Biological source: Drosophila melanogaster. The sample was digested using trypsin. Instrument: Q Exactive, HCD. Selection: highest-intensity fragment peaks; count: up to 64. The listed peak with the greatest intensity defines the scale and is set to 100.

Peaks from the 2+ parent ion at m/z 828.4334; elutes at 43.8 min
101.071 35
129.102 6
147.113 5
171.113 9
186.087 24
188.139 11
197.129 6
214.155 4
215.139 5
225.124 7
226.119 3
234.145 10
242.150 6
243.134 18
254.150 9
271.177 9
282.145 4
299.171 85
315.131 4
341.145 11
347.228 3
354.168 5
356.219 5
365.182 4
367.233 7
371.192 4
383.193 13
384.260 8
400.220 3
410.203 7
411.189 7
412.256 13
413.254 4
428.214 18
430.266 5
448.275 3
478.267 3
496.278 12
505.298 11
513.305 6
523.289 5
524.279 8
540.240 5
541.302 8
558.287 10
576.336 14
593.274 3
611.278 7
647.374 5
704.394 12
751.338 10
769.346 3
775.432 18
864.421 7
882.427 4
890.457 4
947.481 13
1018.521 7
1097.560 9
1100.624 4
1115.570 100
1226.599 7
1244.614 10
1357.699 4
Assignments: {"y1 +K": 147.11, "y2 +S": 234.15, "y3 +I": 347.23, "y4 +T": 448.28, "y5 +G": 505.30, "y6 +A": 576.34, "y7 +A": 647.37, "y8 +G": 704.39, "y9 +A": 775.43, "y10 +D": 890.46, "y11 +G": 947.48, "y12 +A": 1018.52, "y13 +P": 1115.57, "y13^2": 558.29, "y14 +E": 1244.61, "y15 +L": 1357.70, "b2 +LG": 171.11, "b3 +Q": 299.17, "b4 +L": 412.26, "b5 +E": 541.30, "y1-H2O": 129.10, "y4-H2O": 430.27, "y13-H2O": 1097.56, "y14-H2O": 1226.60, "b3-NH3": 282.15, "b5-H2O": 523.29, "a3": 271.18, "a4": 384.26, "a5": 513.31, "internal-GQ": 186.09, "internal-TI-H2O": 197.13, "internal-QL-CO": 214.16, "internal-TI": 215.14, "internal-LE-H2O": 225.12, "internal-PAG": 226.12, "internal-QL": 242.15, "internal-LE": 243.13, "internal-AGDA": 315.13, "internal-PAGD": 341.15, "internal-QLE": 371.19, "internal-GQLE": 428.21, "immonium Q": 101.07}
Peptide matches:
#1 LGQLEPAGDAGAAGTISK	near certain
Modified residues: none
Theoretical neutral mass: 1654.8526 Da
Precursor error: -0.2 ppm
Backbone bonds with an ion: 16 of 17
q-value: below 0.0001
Measured neutral mass: 1654.852 Da